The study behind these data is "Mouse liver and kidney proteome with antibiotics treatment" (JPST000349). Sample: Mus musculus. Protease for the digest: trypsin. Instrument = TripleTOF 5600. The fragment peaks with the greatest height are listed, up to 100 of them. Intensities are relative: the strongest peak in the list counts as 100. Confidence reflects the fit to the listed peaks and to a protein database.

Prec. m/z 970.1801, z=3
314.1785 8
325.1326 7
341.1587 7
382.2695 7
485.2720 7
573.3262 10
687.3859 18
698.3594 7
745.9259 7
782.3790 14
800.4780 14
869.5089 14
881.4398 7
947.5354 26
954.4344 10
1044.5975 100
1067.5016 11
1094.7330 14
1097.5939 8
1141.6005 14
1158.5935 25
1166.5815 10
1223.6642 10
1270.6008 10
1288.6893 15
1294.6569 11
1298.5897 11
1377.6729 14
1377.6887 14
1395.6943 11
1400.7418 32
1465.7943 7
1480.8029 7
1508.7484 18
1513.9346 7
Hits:
1. LGDPAEYAHLVQTIIENPFLNGEVIR (prob. 90%)
Mods: none
Chemical formula: C132H206N34O40
Precursor mass error: +1.9 ppm
Backbone bonds with an ion: 11 of 25
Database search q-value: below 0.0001
Protein match: 3-hydroxyacyl-CoA dehydrogenase type-2 (Hsd17b10, O08756)
Protein positions: 227-252
Order taken from the database: L1-H9, I15-N17, G22-R26
Peak labels: y5 at 573.3262, y6 at 687.3859, b13^2 at 698.3594, y7 at 800.4780, y8 at 947.5354, b9 at 954.4344, y9 at 1044.5975, b10 at 1067.5016, y10-NH3 at 1141.6005, b11 at 1166.5815, b12 at 1294.6569, b13-H2O at 1377.6729, b13 at 1395.6943, y12 at 1400.7418, b14 at 1508.7484